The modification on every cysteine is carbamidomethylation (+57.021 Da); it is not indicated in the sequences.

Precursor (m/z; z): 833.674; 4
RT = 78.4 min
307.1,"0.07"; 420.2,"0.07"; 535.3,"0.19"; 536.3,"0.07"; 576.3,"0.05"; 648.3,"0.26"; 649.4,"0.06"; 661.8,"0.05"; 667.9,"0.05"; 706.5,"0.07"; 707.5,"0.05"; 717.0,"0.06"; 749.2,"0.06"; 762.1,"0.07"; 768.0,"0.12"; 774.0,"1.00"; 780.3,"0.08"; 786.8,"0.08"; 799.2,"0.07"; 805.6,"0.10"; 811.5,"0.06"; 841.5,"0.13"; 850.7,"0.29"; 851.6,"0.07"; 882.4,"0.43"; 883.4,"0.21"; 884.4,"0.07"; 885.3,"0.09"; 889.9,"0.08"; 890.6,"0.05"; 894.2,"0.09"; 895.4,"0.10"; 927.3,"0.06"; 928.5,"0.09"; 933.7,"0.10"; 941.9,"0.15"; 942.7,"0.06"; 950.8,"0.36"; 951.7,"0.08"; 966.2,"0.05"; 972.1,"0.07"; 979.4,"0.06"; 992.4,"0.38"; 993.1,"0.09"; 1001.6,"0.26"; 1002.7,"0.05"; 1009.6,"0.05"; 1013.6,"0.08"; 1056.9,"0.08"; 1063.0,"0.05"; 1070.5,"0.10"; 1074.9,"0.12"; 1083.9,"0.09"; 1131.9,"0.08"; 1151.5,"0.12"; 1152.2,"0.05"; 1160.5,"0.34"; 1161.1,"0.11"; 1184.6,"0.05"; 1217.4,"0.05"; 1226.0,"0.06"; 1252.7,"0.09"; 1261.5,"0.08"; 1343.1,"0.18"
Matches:
1) RYLSSVPSNFIGHLQSLTFNGMAYIDLCK (prob. 99%)
Mods: only the fixed ones
Monoisotopic mass: 3330.6529 Da
Explained intensity: 64%
Backbone bonds with an ion: 16 of 28
Neutral mass: 3330.667 Da
Identified fragments:
m/z 307.1: y2
m/z 420.2: y3
m/z 535.3: y4
m/z 536.3: y4 M+1
m/z 576.3: b10^2
m/z 648.3: y5
m/z 649.4: y5 M+1
m/z 706.5: b6
m/z 774.0: b21^3
m/z 786.8: b14^2
m/z 811.5: y6
m/z 841.5: b15-H2O^2 or b23^3
m/z 850.7: b15^2
m/z 882.4: y7
m/z 883.4: y7 M+1
m/z 890.6: b8
m/z 894.2: b16^2
m/z 895.4: b24^3
m/z 928.5: y16-H2O^2
m/z 950.8: b17^2
m/z 992.4: b18-H2O^2 or b18-NH3^2
m/z 1013.6: y8
m/z 1070.5: y9
m/z 1074.9: b19^2
m/z 1160.5: b21^2
m/z 1184.6: y10
m/z 1261.5: b23^2
m/z 1343.1: b24^2

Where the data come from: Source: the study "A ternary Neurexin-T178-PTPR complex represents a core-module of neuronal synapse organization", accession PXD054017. Species in the dataset: Mus musculus and Rattus norvegicus. The protease used was trypsin. Fragmentation = CID. Fragment m/z values are accurate only to about 0.5.